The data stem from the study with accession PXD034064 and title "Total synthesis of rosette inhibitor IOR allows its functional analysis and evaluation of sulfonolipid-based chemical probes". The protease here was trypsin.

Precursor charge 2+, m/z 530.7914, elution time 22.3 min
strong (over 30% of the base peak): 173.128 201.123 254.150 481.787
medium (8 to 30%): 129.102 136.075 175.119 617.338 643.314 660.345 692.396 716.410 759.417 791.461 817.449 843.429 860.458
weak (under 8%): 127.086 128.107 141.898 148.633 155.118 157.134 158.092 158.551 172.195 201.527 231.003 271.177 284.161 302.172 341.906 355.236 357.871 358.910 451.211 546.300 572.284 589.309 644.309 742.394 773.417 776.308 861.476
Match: TVTVAK(carb)NER
Conf.: 85%
Close rivals: -
Monoisotopic mass: 1059.5673 Da | Error: +0.9 ppm | Intensity explained: 49% | Backbone bonds with an ion: 5 of 8 | Source protein: Uncharacterized protein (PTSG_02659, F2U2Y1) | Species: Salpingoeca rosetta | Precursor neutral mass: 1059.568 Da
Peak annotations:
mz,ion
173.128,a2
201.123,b2
860.458,y7
660.345,y5
175.119,y1
759.417,y6
843.429,y7-NH3
643.314,y5-NH3
284.161,b3-H2O
158.092,y1-NH3
302.172,b3
589.309,y4
742.394,y6-NH3
572.284,y4-NH3